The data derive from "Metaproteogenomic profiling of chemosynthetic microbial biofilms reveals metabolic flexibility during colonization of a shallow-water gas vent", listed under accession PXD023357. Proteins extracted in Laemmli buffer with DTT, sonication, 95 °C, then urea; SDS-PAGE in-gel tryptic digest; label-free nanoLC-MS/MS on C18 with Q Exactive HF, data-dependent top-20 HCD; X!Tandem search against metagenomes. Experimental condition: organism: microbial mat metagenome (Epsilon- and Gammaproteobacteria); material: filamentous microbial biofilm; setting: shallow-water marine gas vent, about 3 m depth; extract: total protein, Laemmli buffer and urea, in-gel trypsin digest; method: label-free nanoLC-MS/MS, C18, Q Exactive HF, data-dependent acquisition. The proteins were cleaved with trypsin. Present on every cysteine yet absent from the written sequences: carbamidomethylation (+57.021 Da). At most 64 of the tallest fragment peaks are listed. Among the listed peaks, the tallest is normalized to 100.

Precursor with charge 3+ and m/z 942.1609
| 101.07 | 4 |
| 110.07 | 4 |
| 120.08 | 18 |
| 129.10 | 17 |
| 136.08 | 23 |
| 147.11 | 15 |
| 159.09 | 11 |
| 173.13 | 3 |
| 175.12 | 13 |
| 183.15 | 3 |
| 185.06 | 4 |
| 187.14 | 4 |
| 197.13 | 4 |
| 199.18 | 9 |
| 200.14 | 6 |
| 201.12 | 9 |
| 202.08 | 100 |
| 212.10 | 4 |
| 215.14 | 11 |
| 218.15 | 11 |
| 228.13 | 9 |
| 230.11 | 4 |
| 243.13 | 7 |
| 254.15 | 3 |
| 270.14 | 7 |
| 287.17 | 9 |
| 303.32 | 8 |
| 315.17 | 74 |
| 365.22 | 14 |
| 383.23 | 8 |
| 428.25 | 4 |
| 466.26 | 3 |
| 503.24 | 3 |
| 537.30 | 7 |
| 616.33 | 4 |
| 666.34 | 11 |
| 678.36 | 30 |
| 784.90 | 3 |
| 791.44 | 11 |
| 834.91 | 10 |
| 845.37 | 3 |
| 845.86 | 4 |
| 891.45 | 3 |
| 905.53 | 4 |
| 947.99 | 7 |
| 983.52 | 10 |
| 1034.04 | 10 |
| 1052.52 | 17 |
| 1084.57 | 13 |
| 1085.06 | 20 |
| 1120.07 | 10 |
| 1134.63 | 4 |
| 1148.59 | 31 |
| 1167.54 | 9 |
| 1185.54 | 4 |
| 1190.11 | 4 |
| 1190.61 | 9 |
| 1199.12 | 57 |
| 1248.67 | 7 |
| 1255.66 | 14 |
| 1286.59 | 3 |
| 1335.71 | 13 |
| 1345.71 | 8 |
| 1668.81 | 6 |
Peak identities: [(175.12, "y1"), (1668.81, "y15"), (834.91, "y15 2+"), (891.45, "y16 2+"), (947.99, "y17 2+"), (983.52, "y18 2+"), (1034.04, "y19 2+"), (1084.57, "y20 2+"), (1120.07, "y21 2+"), (1148.59, "y22 2+"), (1199.12, "y23 2+"), (1255.66, "y24 2+"), (202.08, "b2"), (315.17, "b3"), (428.25, "b4"), (1190.11, "y23-H2O 2+"), (1190.61, "y23-NH3 2+"), (185.06, "b2-NH3"), (287.17, "a3"), (187.14, "internal IT-CO"), (197.13, "internal IT-H2O"), (200.14, "internal NL-CO"), (212.10, "internal TGA-H2O"), (215.14, "internal IT"), (228.13, "internal NL"), (230.11, "internal TGA"), (120.08, "Imm-F"), (1085.06, "y20 2+ isotope")]
Possible peptides:
#1 SNLITGATTALITPFKN[Deamidated]GTLDEATFAR: medium